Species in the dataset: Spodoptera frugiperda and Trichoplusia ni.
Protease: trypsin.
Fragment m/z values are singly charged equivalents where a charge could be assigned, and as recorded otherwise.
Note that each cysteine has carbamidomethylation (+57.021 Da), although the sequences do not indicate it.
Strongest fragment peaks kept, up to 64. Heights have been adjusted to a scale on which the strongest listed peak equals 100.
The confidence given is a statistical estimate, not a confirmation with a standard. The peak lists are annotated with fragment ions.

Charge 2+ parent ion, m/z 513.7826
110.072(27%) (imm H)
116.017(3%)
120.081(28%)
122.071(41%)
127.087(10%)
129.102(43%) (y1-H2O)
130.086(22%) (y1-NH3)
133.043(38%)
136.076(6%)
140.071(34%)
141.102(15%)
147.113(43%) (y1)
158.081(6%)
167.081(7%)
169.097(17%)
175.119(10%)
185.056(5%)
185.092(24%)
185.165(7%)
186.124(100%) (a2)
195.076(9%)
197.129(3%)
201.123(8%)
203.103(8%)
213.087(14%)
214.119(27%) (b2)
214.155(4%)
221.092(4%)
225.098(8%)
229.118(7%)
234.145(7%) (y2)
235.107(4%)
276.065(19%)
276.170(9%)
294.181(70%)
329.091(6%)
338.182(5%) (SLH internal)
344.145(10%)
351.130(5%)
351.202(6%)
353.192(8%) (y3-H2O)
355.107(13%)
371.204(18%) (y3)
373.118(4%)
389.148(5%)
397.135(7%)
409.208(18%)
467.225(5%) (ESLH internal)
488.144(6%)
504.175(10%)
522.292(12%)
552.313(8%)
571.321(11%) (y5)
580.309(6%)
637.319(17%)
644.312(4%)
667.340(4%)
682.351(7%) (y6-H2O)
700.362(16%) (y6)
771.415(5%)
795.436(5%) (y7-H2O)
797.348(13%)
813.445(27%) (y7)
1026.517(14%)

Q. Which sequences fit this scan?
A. NVIESLHSK
Estimated confidence: 99%

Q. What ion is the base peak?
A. The ion at m/z 186.124 is a2, corresponding to the first 2 residues (NV), charge 1+, minus CO.

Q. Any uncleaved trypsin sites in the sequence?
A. Missed sites: 0.

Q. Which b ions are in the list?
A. b2.

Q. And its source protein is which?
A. T-complex protein 1 subunit epsilon (LOC118279920, A0A9R0F2X2, Spodoptera frugiperda), residues 506 to 514; it is shared, with other genes numbering 1.